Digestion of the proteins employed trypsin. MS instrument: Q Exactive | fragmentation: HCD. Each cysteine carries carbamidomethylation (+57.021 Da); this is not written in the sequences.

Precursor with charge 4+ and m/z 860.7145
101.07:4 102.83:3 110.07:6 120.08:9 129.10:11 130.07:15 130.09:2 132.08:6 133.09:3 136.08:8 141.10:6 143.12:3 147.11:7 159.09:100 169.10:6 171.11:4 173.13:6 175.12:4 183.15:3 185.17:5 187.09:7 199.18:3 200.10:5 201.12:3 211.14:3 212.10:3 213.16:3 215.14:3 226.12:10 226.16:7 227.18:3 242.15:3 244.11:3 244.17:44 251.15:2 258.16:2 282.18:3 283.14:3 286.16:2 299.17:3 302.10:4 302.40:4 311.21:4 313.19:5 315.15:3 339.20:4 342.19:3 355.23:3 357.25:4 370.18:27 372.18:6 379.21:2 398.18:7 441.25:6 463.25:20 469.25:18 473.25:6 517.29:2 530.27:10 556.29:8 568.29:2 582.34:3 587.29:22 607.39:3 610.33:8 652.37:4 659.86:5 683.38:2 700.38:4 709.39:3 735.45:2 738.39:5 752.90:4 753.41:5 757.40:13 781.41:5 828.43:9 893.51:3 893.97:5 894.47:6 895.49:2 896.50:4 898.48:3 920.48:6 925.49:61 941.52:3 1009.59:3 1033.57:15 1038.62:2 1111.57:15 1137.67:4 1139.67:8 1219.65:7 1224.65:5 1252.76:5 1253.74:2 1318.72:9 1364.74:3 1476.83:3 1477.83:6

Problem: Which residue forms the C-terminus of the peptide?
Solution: Residue: arginine (R).

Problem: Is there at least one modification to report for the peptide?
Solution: Negative.

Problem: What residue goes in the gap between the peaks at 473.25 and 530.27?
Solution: Observed 57.02, residue mass 57.02, matched to glycine (G).

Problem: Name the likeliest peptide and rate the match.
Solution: LPALEQGPGGLWVWGATAVAQLLWPAGLGGPGGSR
Conf.: 99%

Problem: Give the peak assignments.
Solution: y1 +R at 175.12, y5 at 473.25, y6 +G at 530.27, y7 +G at 587.29, y8 +L at 700.38, y9 +G at 757.40, y10 +A at 828.43, y11 +P at 925.49, y11(2+) at 463.25, y12 +W at 1111.57, y12(2+) at 556.29, y13 +L at 1224.65, b2 +LP at 211.14, b3 +A at 282.18, b6 +LEQ at 652.37, b7 +G at 709.39, b10 +PGG at 920.48, b11 +L at 1033.57, b12 +W at 1219.65, b13 +V at 1318.72, y19-H2O(2+) at 895.49, a2 at 183.15, int PA-CO at 141.10, int GL-CO at 143.12, int PA at 169.10, int GL at 171.11, int LL-CO at 199.18, int AQ at 200.10, int GPG at 212.10, int PAG at 226.12, int LL at 227.18, int QL at 242.15, int WG at 244.11, int WV-CO at 258.16, int QGP at 283.14, int WV at 286.16, int VAQ at 299.17, int AQL at 313.19, int WGA at 315.15, int PAGL at 339.20, int QLL at 355.23, imm. Q at 101.07, imm. W at 159.09

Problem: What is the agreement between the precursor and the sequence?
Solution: Calculation gives m/z 860.7123, hence an error of +2.6 ppm.

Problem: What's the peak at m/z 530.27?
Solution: m/z: 530.27 | Ion: y6 | Description: the last 6 residues (GPGGSR), charge 1+

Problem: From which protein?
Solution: Valine--tRNA ligase (VARS1, P26640), residues 57 to 91.